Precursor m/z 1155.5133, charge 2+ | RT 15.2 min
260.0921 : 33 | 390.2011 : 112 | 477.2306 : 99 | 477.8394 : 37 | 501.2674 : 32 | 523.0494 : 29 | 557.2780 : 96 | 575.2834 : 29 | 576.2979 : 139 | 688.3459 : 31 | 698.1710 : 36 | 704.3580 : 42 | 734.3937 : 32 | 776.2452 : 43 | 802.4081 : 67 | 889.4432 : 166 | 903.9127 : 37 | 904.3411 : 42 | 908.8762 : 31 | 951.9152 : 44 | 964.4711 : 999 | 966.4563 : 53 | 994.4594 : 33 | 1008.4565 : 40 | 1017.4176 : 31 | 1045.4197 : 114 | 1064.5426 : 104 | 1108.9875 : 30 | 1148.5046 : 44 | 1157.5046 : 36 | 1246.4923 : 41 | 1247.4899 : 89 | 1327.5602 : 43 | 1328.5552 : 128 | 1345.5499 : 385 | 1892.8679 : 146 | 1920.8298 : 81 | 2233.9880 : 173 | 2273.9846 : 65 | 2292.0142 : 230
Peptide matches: unknown

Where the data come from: Digestion was done with trypsin. Instrument: timsTOF Pro, CID.